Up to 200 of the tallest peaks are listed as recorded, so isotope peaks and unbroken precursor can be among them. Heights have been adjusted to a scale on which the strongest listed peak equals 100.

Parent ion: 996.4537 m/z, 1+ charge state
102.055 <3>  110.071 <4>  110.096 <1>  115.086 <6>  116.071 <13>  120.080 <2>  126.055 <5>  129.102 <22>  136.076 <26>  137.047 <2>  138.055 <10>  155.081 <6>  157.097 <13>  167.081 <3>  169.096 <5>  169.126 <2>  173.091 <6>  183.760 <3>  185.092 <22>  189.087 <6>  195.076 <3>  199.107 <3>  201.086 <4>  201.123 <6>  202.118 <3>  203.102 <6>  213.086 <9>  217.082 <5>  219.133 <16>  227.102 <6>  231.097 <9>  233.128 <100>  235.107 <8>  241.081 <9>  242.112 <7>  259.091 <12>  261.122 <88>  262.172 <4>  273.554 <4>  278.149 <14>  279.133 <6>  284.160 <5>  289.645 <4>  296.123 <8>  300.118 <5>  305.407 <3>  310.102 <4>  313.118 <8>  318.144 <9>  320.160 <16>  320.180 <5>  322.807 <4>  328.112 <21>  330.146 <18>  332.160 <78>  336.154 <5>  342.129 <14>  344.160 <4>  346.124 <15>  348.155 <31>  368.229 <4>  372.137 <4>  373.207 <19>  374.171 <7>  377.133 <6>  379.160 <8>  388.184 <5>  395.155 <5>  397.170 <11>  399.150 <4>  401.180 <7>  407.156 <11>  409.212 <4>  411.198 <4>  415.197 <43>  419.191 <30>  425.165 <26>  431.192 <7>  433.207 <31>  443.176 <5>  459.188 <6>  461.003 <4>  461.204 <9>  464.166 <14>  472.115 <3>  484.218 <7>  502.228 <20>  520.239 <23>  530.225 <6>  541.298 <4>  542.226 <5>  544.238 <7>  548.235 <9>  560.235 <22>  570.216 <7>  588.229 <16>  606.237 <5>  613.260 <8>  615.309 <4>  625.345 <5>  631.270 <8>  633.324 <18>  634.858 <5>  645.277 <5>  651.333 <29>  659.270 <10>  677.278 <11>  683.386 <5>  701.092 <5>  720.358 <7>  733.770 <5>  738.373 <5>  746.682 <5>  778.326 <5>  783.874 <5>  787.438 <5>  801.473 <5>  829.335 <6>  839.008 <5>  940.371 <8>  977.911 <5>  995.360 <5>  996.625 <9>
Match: EESPYATSL (secure, 99%)
Modified residues: none; Monoisotopic mass: 995.4448 Da; Precursor mass error: +1.7 ppm; Intensity explained: 19%; Backbone bonds with an ion: 6 of 8; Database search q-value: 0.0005; Taxon: Homo sapiens; Observed mass: 995.446 Da; Order taken from the database: S8-L9
Peak labels: a1 = 102.055; imm Y = 136.076; y2-H2O = 201.123; y2 = 219.133; a2 = 231.097; b2 = 259.091; y3 = 320.180; b3 = 346.124; y4-H2O = 373.207; b4-H2O = 425.165; b4 = 443.176; b5-H2O = 588.229; b5 = 606.237; y6-H2O = 633.324; y6 = 651.333; b6-H2O = 659.270; b6 = 677.278; y7-H2O = 720.358; y7 = 738.373; b7 = 778.326

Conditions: The biological source of the sample is Homo sapiens. The study asks whether proteasome-catalyzed peptide cis-splicing generates HLA class I-bound HIV-1 epitopes on infected cells. HLA-I peptides were immunoprecipitated from HIV-1-infected and uninfected human cell lines (C8166 T cells and CD4.221 single HLA allele transfectants) and sequenced de novo by LC-MS/MS to find spliced viral peptides. Sample conditions: strain: C8166; material: T cell line cells; treatment: uninfected; extract: HLA class I-bound peptides (W6/32 immunoprecipitation). The analysis was done without digesting the sample with a protease. Note that the instrument was Orbitrap Fusion Lumos.